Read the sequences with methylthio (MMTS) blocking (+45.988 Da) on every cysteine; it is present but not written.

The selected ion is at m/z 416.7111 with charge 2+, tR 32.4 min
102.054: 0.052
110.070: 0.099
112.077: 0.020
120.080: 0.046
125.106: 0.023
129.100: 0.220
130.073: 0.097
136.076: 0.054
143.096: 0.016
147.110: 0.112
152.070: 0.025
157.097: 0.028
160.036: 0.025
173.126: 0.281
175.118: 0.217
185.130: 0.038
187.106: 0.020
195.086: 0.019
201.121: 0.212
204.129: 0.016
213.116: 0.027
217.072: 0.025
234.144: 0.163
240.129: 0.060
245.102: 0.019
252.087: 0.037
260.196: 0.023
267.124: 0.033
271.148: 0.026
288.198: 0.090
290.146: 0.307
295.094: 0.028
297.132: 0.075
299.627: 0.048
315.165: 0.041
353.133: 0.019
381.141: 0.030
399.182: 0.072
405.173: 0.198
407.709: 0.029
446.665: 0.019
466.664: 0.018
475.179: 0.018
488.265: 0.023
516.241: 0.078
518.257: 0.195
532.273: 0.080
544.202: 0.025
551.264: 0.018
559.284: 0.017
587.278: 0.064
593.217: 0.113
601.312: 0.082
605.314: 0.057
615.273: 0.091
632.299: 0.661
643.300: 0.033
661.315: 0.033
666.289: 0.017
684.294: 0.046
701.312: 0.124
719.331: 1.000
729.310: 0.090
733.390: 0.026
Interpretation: LSNLDDR
Est. probability: 99%
PTMs: none
Chemical formula: C33H57N11O14
Calculated monoisotopic mass: 831.4086 Da
Precursor error: -1.2 ppm
Matched intensity: 55%
Cleavages seen: 6 of 6
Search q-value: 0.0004
Species: Heligmosomoides polygyrus
Neutral mass: 831.408 Da
Residues the ladder does not order: none
Fragment annotation: 175.12 (y1), 290.15 (y2), 405.17 (y3), 518.26 (y4), 632.30 (y5), 719.33 (y6), 201.12 (b2), 315.17 (b3), 615.27 (y5-NH3), 173.13 (a2), 407.71 (p-H2O 2+)

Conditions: The material is from Heligmosomoides polygyrus bakeri. Sample details: material: excretory-secretory products; time: L4 stage (6 days post infection). For digestion, trypsin was used. Data were collected on LTQ Orbitrap Elite.